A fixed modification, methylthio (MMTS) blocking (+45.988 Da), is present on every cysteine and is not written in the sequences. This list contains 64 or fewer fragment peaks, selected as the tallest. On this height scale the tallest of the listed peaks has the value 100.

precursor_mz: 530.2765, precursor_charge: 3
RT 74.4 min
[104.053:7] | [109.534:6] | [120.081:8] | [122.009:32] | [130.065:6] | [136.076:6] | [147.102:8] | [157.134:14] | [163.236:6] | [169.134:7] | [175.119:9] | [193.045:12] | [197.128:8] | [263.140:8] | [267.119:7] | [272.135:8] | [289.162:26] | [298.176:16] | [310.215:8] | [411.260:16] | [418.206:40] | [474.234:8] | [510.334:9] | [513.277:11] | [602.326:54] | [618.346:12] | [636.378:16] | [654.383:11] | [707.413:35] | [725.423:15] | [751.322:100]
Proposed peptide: TPVIVGSALCALENR
How sure: 99%
Mods: only the fixed ones
Molecular formula: C67H117N19O21S2
Monoisotopic mass: 1587.8113 Da
Precursor mass error: -2.3 ppm
Share of listed intensity explained: 73%
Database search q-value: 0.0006
Order taken from the database: T1-V3, G6-S7, A11-L12
Fragment assignments:
[104.053:7] <?> | [109.534:6] <?> | [120.081:8] <?> | [122.009:32] <?> | [130.065:6] <?> | [136.076:6] <?> | [147.102:8] <?> | [157.134:14] <?> | [163.236:6] <?> | [169.134:7] <int(PV-CO)> | [175.119:9] <y1+> | [193.045:12] <?> | [197.128:8] <int(PV)> | [263.140:8] <?> | [267.119:7] <?> | [272.135:8] <y2-NH3+> | [289.162:26] <y2+> | [298.176:16] <b3+> | [310.215:8] <int(PVI)> | [411.260:16] <b4+> | [418.206:40] <y3+> | [474.234:8] <?> | [510.334:9] <b5+> | [513.277:11] <y4-H2O+> | [602.326:54] <y5+> | [618.346:12] <?> | [636.378:16] <b7-H2O+> | [654.383:11] <b7+> | [707.413:35] <b8-H2O+> | [725.423:15] <b8+> | [751.322:100] <y6+>

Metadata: Material from Acipenser baerii was analysed. Digestion of the proteins employed trypsin. Spectra were acquired on Orbitrap Exploris 480.